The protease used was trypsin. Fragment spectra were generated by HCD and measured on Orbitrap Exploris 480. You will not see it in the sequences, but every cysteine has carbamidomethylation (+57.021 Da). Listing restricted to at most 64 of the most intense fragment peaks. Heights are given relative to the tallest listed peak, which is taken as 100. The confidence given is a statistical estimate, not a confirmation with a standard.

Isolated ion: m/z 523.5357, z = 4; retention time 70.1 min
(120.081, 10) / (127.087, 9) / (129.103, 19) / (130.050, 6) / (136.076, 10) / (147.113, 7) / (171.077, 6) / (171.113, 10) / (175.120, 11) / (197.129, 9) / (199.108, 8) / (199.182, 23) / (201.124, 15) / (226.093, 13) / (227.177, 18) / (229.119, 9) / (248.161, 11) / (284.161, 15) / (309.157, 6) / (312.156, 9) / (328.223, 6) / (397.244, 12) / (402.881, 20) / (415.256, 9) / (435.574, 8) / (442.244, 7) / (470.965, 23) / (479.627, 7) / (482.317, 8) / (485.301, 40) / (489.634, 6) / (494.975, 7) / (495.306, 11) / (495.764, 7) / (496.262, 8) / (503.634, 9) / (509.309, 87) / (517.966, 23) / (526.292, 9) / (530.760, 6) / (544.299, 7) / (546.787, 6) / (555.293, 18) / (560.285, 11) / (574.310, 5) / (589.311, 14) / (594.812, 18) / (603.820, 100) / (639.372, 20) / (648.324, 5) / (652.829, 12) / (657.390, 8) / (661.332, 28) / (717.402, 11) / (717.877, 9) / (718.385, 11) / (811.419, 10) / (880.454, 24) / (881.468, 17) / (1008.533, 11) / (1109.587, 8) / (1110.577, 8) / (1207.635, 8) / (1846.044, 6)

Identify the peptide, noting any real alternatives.
LLTSLELDPTQYKFGHTK (98%)

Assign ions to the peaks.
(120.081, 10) imm. F / (127.087, 9) n/a / (129.103, 19) y1-H2O / (130.050, 6) n/a / (136.076, 10) imm. Y / (147.113, 7) y1 / (171.077, 6) n/a / (171.113, 10) int(PT-CO) / (175.120, 11) n/a / (197.129, 9) n/a / (199.108, 8) int(PT) / (199.182, 23) a2 / (201.124, 15) int(SL) / (226.093, 13) n/a / (227.177, 18) b2 / (229.119, 9) int(LD) / (248.161, 11) y2 / (284.161, 15) n/a / (309.157, 6) n/a / (312.156, 9) n/a / (328.223, 6) b3 / (397.244, 12) b4-H2O / (402.881, 20) y10+++ / (415.256, 9) b4 / (435.574, 8) n/a / (442.244, 7) y4 / (470.965, 23) n/a / (479.627, 7) n/a / (482.317, 8) n/a / (485.301, 40) n/a / (489.634, 6) n/a / (494.975, 7) n/a / (495.306, 11) n/a / (495.764, 7) y8-H2O++ / (496.262, 8) y8-NH3++ / (503.634, 9) n/a / (509.309, 87) n/a / (517.966, 23) n/a / (526.292, 9) n/a / (530.760, 6) n/a / (544.299, 7) n/a / (546.787, 6) y9-NH3++ / (555.293, 18) y9++ / (560.285, 11) n/a / (574.310, 5) n/a / (589.311, 14) y5 / (594.812, 18) y10-H2O++ / (603.820, 100) y10++ / (639.372, 20) b6-H2O / (648.324, 5) n/a / (652.829, 12) y11-NH3++ / (657.390, 8) b6 / (661.332, 28) y11++ / (717.402, 11) y6 / (717.877, 9) y12++ / (718.385, 11) y12++ isotope / (811.419, 10) n/a / (880.454, 24) n/a / (881.468, 17) n/a / (1008.533, 11) y8 / (1109.587, 8) y9 / (1110.577, 8) n/a / (1207.635, 8) n/a / (1846.044, 6) n/a

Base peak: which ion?
The peak at m/z 603.820 belongs to y10++, i.e. the last 10 residues (PTQYKFGHTK), charge 2+.

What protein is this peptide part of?
LOW QUALITY PROTEIN: myosin-7B (MYH7B, A0ABM5G4M9, Pogona vitticeps), residues 809 to 826.

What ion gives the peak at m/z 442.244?
m/z 442.244 is labelled y4, which refers to the last 4 residues (GHTK), charge 1+.